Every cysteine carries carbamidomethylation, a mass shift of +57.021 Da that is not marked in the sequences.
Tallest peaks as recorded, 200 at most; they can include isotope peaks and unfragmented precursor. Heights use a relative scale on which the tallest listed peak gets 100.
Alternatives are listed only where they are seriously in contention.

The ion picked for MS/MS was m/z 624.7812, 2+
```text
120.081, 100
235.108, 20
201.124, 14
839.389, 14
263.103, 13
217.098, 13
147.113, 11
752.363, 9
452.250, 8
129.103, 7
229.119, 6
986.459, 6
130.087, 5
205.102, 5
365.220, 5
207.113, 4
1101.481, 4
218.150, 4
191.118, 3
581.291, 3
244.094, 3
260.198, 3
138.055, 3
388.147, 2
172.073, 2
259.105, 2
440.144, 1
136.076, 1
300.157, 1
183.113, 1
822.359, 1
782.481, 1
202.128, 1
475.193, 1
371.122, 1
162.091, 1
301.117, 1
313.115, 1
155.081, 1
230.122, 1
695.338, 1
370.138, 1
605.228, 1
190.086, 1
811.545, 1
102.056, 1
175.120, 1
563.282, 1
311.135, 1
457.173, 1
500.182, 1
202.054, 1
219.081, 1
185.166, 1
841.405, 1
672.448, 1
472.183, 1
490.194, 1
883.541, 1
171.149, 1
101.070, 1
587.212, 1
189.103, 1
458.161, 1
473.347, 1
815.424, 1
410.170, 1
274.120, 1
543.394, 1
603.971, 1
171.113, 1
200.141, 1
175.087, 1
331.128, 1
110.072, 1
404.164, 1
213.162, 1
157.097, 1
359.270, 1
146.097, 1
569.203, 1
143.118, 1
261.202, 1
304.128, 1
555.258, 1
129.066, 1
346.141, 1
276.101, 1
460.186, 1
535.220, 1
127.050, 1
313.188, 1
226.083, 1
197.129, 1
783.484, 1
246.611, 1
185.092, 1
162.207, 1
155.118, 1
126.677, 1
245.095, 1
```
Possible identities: {"FDFSGNESFAK": 0.99}
Modifications: none; Elemental formula: C57H77N13O19; Monoisotopic mass: 1247.5459 Da; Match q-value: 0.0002; Observed mass: 1247.548 Da; Order not fixed by the main ion series: none
Peak annotations: 102.06 is immonium E, 120.08 is immonium F, 129.10 is y1-H2O, 130.09 is y1-NH3, 147.11 is y1, 172.07 is int(GN), 200.14 is y2-H2O, 201.12 is y2-NH3, 202.13 is y2-NH3 iso1, 218.15 is y2, 226.08 is int(NE-H2O), 235.11 is a2, 244.09 is int(NE), 245.10 is int(NE) iso1, 259.11 is int(SGN), 263.10 is b2, 365.22 is y3, 388.15 is int(SGNE), 410.17 is b3, 452.25 is y4, 563.28 is y5-H2O, 581.29 is y5, 695.34 is y6, 752.36 is y7, 822.36 is y8-NH3, 839.39 is y8, 986.46 is y9, 1101.48 is y10

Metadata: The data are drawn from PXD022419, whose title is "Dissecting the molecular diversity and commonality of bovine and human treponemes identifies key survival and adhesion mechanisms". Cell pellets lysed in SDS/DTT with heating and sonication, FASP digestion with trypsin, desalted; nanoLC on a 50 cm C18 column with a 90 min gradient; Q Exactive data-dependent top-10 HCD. Sample details: organism: Treponema pedis; material: cell pellet. The protein sample was treated with trypsin for digestion. Which instrument? Q Exactive.